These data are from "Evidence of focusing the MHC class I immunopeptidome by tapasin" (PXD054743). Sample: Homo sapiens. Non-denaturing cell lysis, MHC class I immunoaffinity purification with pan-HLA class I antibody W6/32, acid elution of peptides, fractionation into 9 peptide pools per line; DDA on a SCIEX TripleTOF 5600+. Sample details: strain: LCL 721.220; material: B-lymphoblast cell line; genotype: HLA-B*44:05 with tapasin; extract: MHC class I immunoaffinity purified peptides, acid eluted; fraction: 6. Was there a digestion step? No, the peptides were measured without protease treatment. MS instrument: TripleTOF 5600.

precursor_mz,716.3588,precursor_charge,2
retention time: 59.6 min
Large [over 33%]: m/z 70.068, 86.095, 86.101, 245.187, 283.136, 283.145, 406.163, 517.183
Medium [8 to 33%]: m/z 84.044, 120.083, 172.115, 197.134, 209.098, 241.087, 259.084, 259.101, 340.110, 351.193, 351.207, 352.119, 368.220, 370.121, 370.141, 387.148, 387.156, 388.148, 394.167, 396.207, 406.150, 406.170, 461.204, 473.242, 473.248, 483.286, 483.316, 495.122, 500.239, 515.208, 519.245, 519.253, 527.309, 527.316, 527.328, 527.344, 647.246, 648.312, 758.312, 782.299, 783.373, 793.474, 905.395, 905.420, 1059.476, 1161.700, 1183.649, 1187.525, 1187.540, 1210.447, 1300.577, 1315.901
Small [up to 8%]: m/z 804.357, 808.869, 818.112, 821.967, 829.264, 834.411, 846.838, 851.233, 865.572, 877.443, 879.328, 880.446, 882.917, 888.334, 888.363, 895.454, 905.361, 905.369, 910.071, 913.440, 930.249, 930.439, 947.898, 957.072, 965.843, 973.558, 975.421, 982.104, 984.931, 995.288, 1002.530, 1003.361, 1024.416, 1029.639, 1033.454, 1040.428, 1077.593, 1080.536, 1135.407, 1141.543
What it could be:
- EEFLQEEPGQLL | 90%
Mods: none | Chemical formula: C64H98N14O23 | Calculated mass: 1430.6929 Da | Precursor mass error: +7.1 ppm | Protein match: Structure-specific endonuclease subunit SLX1 (SLX1A, Q9BQ83) | Residues: 218-229 | Species: Homo sapiens | Observed mass: 1430.703 Da
Peaks accounted for: {"245.187": "y2", "527.316": "y5", "406.163": "b3", "519.245": "b4", "905.395": "b7", "1059.476": "b9", "1187.525": "b10", "895.454": "y8-H2O", "388.148": "b3-H2O", "888.363": "b7-NH3", "500.239": "internal-LQEE", "70.068": "imm(P)", "84.044": "imm(E-H2O)", "86.095": "imm(L/I)", "120.083": "imm(F)"}